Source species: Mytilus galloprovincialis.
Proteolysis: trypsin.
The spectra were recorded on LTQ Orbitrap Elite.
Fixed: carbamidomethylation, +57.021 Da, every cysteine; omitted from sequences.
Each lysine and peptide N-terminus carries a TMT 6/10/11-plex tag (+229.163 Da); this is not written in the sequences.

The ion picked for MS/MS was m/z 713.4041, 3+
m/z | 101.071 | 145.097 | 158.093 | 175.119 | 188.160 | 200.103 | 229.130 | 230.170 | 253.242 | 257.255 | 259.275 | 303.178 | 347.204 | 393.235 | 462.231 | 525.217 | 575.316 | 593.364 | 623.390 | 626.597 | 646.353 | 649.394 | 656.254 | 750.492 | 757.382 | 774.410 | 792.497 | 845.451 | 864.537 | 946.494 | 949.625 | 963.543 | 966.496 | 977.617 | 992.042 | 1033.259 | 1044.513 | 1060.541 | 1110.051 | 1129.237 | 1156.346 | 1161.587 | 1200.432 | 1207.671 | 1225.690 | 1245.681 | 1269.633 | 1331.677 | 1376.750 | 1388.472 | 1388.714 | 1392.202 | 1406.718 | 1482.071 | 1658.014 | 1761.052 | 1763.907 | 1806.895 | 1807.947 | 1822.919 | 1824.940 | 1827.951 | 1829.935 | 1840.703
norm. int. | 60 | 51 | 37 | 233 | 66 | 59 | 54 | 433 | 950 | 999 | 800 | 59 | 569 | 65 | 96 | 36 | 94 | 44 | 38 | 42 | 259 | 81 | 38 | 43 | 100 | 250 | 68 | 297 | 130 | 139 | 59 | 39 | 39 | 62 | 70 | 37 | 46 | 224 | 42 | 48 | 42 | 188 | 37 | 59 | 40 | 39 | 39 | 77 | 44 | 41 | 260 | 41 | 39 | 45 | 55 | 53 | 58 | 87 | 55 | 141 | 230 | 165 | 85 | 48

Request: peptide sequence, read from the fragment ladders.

Since the precursor at m/z 713.4041 has charge 3+, its neutral mass is 2137.190 Da.

y ions: C-terminus first, starting mass water plus a proton (19.018):
y1 175.119: +156.101 = R
y3 347.204: +172.085 = a gap that fits A + T (order open)
y4 462.231: +115.027 = D
y5 575.316: +113.085 = L/I
y6 646.353: +71.037 = A
y7 774.410: +128.057 = Q
y8 845.451: +71.041 = A
y9 946.494: +101.043 = T
y10 1060.541: +114.047 = N
y11 1161.587: +101.046 = T
y(n) 1388.714: +227.127 = a gap that fits A + R, or L/I + N, or Q + V (order open)
From the last y ion to the intact peptide (MH+): 749.48 = a gap that fits K(+229.16) + Y, after taking off the terminal +229.16 (order open)

b ions, from the N-terminus, starting at a proton (1.007):
b1 393.235: +392.228 = Y with the terminal +229.16
b2 750.492: +357.257 = K(+229.16)
b(n) 864.537: +114.045 = a gap consistent with N, or G + G
b(n) 977.617: +113.080 = L/I

The steps fix YK(114.045 Da)LTNTAQALD(172.085 Da)R, where a mass stands for residues that they leave open. L = Leu or Ile.

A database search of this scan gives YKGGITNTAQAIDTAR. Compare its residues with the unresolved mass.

The gap of 114.045 is GG, calculated 114.043.
The gap of 172.085 is TA, calculated 172.085.
Its calculated mass is 2137.190 Da, and the precursor gives 2137.190.

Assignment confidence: secure
Peak annotations:
  101.07 imm(Q)
  158.09 y1-NH3
  175.12 y1
  229.13 y2-NH3
  230.17 cleaved tag
  347.20 y3
  393.24 b1
  462.23 y4
  575.32 y5
  646.35 y6
  750.49 b2
  757.38 y7-NH3
  774.41 y7
  845.45 y8
  864.54 b4
  946.49 y9
  949.63 a5
  977.62 b5
  1060.54 y10
  1161.59 y11
  1388.71 y14